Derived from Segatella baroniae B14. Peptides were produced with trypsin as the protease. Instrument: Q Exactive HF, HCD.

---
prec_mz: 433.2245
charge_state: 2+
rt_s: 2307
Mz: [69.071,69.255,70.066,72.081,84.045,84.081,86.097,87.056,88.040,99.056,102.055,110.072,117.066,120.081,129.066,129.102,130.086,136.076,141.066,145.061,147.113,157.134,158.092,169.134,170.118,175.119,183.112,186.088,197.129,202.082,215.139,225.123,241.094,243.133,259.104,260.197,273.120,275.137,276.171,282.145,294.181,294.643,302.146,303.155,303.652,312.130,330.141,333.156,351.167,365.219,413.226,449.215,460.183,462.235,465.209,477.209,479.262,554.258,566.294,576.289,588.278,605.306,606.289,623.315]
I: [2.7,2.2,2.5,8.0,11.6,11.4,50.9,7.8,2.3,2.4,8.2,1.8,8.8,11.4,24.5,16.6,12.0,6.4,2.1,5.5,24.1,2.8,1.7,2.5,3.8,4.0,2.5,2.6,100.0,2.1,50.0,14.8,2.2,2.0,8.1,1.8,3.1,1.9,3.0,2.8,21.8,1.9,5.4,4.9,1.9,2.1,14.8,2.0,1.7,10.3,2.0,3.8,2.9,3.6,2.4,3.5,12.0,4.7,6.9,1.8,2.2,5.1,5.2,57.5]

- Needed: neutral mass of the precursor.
  Multiplying (m/z − 1.00728) by 2 gives a neutral mass of 864.434 Da.

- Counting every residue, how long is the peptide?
  Length: 8 residues.

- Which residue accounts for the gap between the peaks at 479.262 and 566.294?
  The spacing of 87.032 matches serine (S), whose residue mass is 87.032.

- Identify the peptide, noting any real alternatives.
  EIGSNAFK
Estimated confidence: 99%

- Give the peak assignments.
  m/z 147.113: y1
m/z 294.181: y2
m/z 365.219: y3
m/z 479.262: y4
m/z 566.294: y5
m/z 623.315: y6
m/z 243.133: b2
m/z 129.102: y1-H2O
m/z 130.086: y1-NH3
m/z 276.171: y2-H2O
m/z 462.235: y4-NH3
m/z 275.137: y5-NH3++
m/z 605.306: y6-H2O
m/z 606.289: y6-NH3
m/z 303.155: y6-H2O++
m/z 303.652: y6-NH3++
m/z 225.123: b2-H2O
m/z 282.145: b3-H2O
m/z 554.258: b6-H2O
m/z 102.055: a1
m/z 215.139: a2
m/z 117.066: GS-CO internal
m/z 145.061: GS internal
m/z 158.092: NA-CO internal
m/z 186.088: NA internal
m/z 202.082: SN internal
m/z 241.094: GSN-H2O internal
m/z 259.104: GSN internal
m/z 273.120: SNA internal
m/z 330.141: GSNA internal
m/z 333.156: NAF internal
m/z 84.045: E-H2O immonium
m/z 84.081: K-NH3 immonium
m/z 86.097: L/I immonium
m/z 87.056: N immonium
m/z 120.081: F immonium

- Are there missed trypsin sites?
  There are none.

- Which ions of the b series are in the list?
  b2.

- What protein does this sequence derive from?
  Cell surface protein (PBR_2644, D8DX21), residues 136 to 143.